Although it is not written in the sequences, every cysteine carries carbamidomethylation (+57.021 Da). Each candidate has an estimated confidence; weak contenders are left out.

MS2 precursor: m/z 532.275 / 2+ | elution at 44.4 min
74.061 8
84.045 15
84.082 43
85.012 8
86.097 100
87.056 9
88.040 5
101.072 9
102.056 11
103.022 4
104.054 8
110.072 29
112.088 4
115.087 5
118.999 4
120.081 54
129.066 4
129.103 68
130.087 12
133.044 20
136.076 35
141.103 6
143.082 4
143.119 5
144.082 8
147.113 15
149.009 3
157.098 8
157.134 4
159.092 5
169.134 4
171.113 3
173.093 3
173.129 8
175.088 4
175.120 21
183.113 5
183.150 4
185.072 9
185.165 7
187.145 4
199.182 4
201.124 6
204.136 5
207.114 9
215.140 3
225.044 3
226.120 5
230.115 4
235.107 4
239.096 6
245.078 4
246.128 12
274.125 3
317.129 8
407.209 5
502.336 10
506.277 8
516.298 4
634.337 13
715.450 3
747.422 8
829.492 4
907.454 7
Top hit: GVCLQVMTR
Estimated confidence: confident, 99%
Next best: none
Modified residues: only the fixed ones | Formula: C43H78N14O13S2 | Neutral mass: 1062.535 Da
Interpreted peaks: imm(L/I) = 86.10, a2 = 129.10, y1 = 175.12, imm(C(cam)) = 133.04, imm(Q-NH3) = 84.05, y5 = 634.34, imm(Q) = 101.07, y6 = 747.42, b2 = 157.10, imm(T) = 74.06, imm(M) = 104.05, y4 = 506.28, b3 = 317.13, y7 = 907.45, y3 = 407.21, imm(R-NH3) = 112.09

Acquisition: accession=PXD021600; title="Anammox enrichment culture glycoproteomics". The study's record names Candidatus Kuenenia stuttgartensis and Candidatus Brocadia sapporoensis. Proteolytic enzyme: trypsin. The peptide ions were fragmented by HCD; the mass spectrometer was Q Exactive.